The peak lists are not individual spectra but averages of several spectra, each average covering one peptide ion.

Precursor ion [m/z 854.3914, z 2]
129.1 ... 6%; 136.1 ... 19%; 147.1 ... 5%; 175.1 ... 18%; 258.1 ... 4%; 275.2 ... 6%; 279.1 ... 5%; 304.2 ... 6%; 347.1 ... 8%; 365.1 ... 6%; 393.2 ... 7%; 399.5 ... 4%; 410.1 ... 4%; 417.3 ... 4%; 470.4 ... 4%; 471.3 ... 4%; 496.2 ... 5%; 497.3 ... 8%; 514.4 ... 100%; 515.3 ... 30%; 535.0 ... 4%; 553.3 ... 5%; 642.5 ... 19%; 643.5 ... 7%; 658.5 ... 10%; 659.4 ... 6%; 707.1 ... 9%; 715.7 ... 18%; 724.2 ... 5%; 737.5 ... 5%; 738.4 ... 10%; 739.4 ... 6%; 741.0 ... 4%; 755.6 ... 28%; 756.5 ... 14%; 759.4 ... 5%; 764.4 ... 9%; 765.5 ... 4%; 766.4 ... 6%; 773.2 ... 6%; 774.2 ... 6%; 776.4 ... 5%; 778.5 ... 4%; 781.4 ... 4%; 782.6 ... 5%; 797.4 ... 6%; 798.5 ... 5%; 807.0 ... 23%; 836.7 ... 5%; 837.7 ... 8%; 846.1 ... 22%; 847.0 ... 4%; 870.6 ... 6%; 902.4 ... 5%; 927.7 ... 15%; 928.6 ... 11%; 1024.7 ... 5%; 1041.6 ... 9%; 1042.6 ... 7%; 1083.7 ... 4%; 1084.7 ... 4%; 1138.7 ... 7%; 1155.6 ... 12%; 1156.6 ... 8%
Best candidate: YDNC[Carbamidomethyl]NNGDLKPLER - 0.99
PTMs: carbamidomethylation on C4
Chemical formula: C70H110N22O26S
Calculated monoisotopic mass: 1706.7682 Da
Explained intensity: 62%
Bond coverage: 12 of 13
Stretches of unproven order: Y1-D2
Peak assignments: 175.1 (y1), 279.1 (b2), 304.2 (y2), 393.2 (b3), 417.3 (y3), 497.3 (y4-17), 514.4 (y4), 515.3 (y4 isotope), 553.3 (b4), 642.5 (y5), 643.5 (y5 isotope), 658.5 (y11^2), 715.7 (y12^2), 737.5 (y6-18), 738.4 (y6-17), 739.4 (y6-17 isotope), 755.6 (y6), 756.5 (y6 isotope), 781.4 (b6), 870.6 (y7), 927.7 (y8), 928.6 (y8 isotope), 1024.7 (y9-17), 1041.6 (y9), 1042.6 (y9 isotope), 1138.7 (y10-17), 1155.6 (y10), 1156.6 (y10 isotope)

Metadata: Source species: Zea mays. Fragmentation technique: HCD. Fragment tolerance: 0.5 m/z.